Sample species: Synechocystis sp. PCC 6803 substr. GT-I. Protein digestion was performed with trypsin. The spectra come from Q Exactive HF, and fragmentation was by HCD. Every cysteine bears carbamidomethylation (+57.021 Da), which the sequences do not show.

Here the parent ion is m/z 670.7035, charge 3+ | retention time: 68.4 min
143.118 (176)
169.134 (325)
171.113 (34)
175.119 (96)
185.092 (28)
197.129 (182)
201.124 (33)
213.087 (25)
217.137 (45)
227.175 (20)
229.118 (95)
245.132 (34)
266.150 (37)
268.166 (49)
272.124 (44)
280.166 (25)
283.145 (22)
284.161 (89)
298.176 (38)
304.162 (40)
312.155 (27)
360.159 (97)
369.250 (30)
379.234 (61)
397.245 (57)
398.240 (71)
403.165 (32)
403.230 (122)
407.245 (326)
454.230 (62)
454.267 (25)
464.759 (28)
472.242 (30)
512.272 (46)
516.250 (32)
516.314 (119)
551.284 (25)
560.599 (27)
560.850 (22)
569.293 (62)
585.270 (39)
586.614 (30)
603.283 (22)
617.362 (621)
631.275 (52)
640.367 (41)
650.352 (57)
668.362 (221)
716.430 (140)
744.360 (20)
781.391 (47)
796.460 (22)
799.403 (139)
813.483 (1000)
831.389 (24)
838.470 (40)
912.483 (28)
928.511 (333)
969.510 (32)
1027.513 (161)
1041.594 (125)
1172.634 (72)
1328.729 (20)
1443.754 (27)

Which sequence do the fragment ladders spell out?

Taking the precursor at m/z 670.7035 with its charge of 3+, we get a neutral mass of 2009.089 Da.

y ions: C-terminus first, starting mass water plus a proton (19.018):
y1 175.119: +156.101 = R
y2 304.162: +129.043 = E
y3 403.230: +99.068 = V
y4 516.314: +113.084 = L/I
y5 617.362: +101.048 = T
y6 716.430: +99.068 = V
y7 813.483: +97.053 = P
y8 928.511: +115.028 = D
y9 1041.594: +113.083 = L/I
y10 1172.634: +131.040 = M
y(n) 1328.729: +156.095 = a gap that may be R, or G + V (this step gives no order)
y(n) 1443.754: +115.025 = tentatively D
Between the last y ion and the whole peptide (MH+): 566.34 = a stretch that the mass alone does not identify

b-ion ladder, read starting at the N-terminus, from a single proton (1.007):
b2 171.113: +170.106 = a gap that may be A + V, or G + L/I (this step gives no order)
b3 268.166: +97.053 = P
b5 454.267: +186.101 = a gap that may be S + V (this step gives no order)
b(n) 838.470: +384.203 = a stretch that the mass alone does not identify
b(n) 969.510: +131.040 = M

From b 454.267, y 1443.754 and the neutral mass: 113.08 = L/I

The steps fix <gap 170.106>P<gap 186.101>L<gap 115.025><gap 156.095>MLDPVTLVER, where a mass stands for residues that they leave open. L stands for leucine or isoleucine, which have the same mass.

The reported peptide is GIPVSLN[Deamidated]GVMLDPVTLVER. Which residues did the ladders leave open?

170.106: GI, 170.106 by calculation
186.101: VS, 186.100 by calculation
115.025: N[Deamidated], 115.027 by calculation
156.095: GV, 156.090 by calculation
Whole peptide: calculated 2009.087 Da, measured 2009.089.

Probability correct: 98%
Peak annotations:
a2 143.118
int(PV-CO) 169.134
b2 171.113
y1 175.119
int(DP-CO) 185.092
int(PV) 197.129
int(SL) 201.124
int(DP) 213.087
int(ML-CO) 217.137
int(LN[Deamidated]) 229.118
int(ML) 245.132
int(PVS-H2O) 266.150
b3 268.166
int(N[Deamidated]GV) 272.124
int(PVT-H2O) 280.166
int(PVS) 284.161
int(PVT) 298.176
y2 304.162
int(DPV) 312.155
int(MLD) 360.159
int(IPVS) 397.245
y7-H2O++ 398.240
int(N[Deamidated]GVM) 403.165
y3 403.230
y7++ 407.245
b5 454.267
y8++ 464.759
int(PVSLN[Deamidated]) 512.272
y4 516.314
int(PVSLN[Deamidated]G) 569.293
y5 617.362
y6 716.430
y7-NH3 796.460
y7 813.483
b9 838.470
y8 928.511
b10 969.510
y9 1041.594
y10 1172.634
y12 1328.729
y13 1443.754